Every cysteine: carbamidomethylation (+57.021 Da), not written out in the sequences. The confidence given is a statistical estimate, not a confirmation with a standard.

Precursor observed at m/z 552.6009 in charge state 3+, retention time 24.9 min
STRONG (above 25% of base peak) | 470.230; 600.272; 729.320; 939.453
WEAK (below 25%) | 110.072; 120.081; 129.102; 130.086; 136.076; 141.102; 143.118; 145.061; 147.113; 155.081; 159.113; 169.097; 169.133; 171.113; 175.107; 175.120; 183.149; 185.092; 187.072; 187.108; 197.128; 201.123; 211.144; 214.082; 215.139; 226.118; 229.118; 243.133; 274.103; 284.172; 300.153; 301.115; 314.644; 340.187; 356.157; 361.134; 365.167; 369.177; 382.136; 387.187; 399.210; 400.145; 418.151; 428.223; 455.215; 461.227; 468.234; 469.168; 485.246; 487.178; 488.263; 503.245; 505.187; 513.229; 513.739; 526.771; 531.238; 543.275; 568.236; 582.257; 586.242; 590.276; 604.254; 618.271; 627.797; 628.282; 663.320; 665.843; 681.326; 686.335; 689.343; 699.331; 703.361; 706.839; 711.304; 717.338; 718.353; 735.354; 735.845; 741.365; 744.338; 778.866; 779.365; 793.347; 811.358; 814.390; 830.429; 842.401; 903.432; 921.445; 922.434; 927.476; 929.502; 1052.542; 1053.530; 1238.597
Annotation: 147.113 y1, 284.172 y2, 428.223 y4, 485.246 y5, 600.272 y6, 729.320 y7, 365.167 y7++, 842.401 y8, 939.453 y9, 470.230 y9++, 1052.542 y10, 526.771 y10++, 1238.597 y12, 663.320 y13++, 706.839 y14++, 735.354 y15++, 778.866 y16++, 187.108 b2, 604.254 b7, 717.338 b8, 814.390 b9, 927.476 b10, 129.102 y1-H2O, 130.086 y1-NH3, 582.257 y6-H2O, 711.304 y7-H2O, 356.157 y7-H2O++, 921.445 y9-H2O, 922.434 y9-NH3, 461.227 y9-H2O++, 169.097 b2-H2O, 226.118 b3-H2O, 586.242 b7-H2O, 699.331 b8-H2O, 159.113 a2, 689.343 a8, 145.061 int. SG, 183.149 int. LP-CO, 187.072 int. GE, 211.144 int. LP, 215.139 int. EL-CO, 243.133 int. EL, 274.103 int. SGE, 300.153 int. GEL, 340.187 int. ELP, 361.134 int. SSGE, 387.187 int. SGEL, 455.215 int. PLED, 110.072 H immonium, 779.365 y16++ iso1
Suggested sequence: VSGSSGELPLEDGGSHK [99%]
Calculated mass: 1654.7798 Da
Share of listed intensity explained: 71%
Bond coverage: 14 of 16

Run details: Sample details: run type: standard. How were the ions fragmented? By HCD. The sample consists of synthetic peptides.